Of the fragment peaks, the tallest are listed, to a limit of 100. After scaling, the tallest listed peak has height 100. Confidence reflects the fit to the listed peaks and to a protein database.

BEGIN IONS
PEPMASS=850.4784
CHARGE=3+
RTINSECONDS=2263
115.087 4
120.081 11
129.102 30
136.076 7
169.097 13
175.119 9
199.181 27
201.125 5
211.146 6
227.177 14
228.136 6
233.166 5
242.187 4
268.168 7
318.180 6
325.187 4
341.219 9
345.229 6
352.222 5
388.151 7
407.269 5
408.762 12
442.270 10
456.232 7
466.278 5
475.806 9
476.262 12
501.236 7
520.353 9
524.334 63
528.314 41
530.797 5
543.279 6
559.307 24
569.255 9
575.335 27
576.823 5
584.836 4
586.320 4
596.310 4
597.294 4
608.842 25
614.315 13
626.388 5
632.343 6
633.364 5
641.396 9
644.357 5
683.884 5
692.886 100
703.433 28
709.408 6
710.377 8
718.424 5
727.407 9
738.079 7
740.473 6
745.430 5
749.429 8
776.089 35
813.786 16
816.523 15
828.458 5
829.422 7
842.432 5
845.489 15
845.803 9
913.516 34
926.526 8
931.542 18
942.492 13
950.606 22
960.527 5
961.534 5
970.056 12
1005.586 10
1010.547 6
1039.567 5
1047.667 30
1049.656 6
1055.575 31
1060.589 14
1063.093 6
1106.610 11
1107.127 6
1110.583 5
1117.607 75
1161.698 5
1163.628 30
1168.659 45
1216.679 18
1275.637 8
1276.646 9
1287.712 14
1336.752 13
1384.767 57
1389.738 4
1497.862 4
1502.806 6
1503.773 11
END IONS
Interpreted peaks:
| m/z | ion |
|---|---|
| 318.180 | y3 |
| 528.314 | y5 |
| 641.396 | y6 |
| 740.473 | y7 |
| 950.606 | y9 |
| 475.806 | y9^2 |
| 1047.667 | y10 |
| 524.334 | y10^2 |
| 1161.698 | y11 |
| 242.187 | b2 |
| 632.343 | b5 |
| 745.430 | b6 |
| 960.527 | b9 |
| 1275.637 | b12 |
| 129.102 | y1-18 |
| 727.407 | b6-18 |
| 942.492 | b9-18 |
| 120.081 | Imm-F |
| 961.534 | b9 isotope |
| 1276.646 | b12 isotope |
Peptide call: LKENFISGASPMLNPPLVIPINGK
Estimated confidence: 99%
Modifications: none; Precursor error: +1.8 ppm; Backbone bonds with an ion: 12 of 23; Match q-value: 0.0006; From protein: Putative RNA methylase (MMP1601, Q6LWV3); Residues: 210-233; Precursor neutral mass: 2548.413 Da

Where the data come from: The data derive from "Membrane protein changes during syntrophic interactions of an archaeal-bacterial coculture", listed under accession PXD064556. Organisms in this study: Nitratidesulfovibrio vulgaris str. Hildenborough and Methanococcus maripaludis S2. Experimental condition: treatment: monoculture; material: whole cells; medium: CCMA medium, anaerobic, 37 °C; time: stationary phase. The digesting enzyme was trypsin. Instrument and fragmentation method: Orbitrap Exploris 480, HCD.